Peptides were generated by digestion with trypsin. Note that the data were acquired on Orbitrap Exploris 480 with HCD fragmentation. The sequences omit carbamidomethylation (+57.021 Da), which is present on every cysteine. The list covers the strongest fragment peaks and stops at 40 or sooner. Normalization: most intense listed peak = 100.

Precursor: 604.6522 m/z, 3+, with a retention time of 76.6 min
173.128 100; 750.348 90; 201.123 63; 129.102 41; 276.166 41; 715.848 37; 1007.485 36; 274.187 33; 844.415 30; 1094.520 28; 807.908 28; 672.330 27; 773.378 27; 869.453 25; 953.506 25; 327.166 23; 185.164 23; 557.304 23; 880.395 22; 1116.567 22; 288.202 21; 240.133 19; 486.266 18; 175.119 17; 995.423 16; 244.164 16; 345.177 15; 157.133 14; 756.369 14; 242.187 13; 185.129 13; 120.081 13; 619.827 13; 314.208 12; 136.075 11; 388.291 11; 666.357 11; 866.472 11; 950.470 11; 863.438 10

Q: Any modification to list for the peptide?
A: No, none to report.

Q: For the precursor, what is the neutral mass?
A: That works out to 1810.935 Da: (m/z − 1.00728) × 3.

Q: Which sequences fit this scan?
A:
#1 EKPCGIALVATDAPDVR [high]

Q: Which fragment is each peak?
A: y1 at 175.119 | y2 at 274.187 | y4 at 486.266 | y5 at 557.304 | y6 at 672.330 | y7 at 773.378 | y8 at 844.415 | b7 at 756.369 | b8 at 869.453 | b2-H2O at 240.133
Apparently also in the isolation window: SIIAGEQYSTVFKDTR/3 at m/z 605.65, with b2 at 201.123 | y2 at 276.166 | b3 at 314.208 | y5 at 666.357 | y7 at 866.472 | y8 at 953.506 | y9 at 1116.567